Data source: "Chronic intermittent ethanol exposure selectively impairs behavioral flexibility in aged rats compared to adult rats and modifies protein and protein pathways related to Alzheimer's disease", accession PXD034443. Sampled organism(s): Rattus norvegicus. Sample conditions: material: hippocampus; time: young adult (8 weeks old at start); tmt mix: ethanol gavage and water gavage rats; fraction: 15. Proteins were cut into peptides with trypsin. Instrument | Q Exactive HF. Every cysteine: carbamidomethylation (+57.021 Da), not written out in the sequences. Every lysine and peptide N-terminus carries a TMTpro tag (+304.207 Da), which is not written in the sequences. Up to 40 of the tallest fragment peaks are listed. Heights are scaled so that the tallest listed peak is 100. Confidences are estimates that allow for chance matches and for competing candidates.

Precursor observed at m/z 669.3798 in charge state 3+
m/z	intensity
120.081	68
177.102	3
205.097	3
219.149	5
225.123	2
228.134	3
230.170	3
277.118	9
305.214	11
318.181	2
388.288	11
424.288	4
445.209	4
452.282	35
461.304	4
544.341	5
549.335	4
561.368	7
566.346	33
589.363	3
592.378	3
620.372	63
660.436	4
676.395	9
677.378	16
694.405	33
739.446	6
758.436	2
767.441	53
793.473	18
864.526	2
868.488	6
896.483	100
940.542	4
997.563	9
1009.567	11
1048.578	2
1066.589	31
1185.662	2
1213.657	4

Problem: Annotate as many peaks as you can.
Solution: {"y2": 566.346, "y3": 694.405, "y4": 793.473, "y5": 940.542, "y6": 997.563, "b1": 452.282, "b2": 549.335, "b3": 620.372, "b4": 767.441, "b5": 896.483, "b6": 1009.567, "b7": 1066.589, "b8": 1213.657, "y3-H2O": 676.395, "y3-NH3": 677.378, "b7-H2O": 1048.578, "a1": 424.288, "a3": 592.378, "a4": 739.446, "a5": 868.488, "a8": 1185.662, "int GF-CO": 177.102, "int GF": 205.097, "int VQ": 228.134, "int FE": 277.118, "int LGF": 318.181, "int PAFE": 445.209, "int QK": 561.368, "int VQK": 660.436, "Imm-F": 120.081, "cleaved tag": 305.214}

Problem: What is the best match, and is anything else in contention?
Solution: FPAFELGFVQKD 99%

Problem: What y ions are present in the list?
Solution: y2, y3, y4, y5 and y6.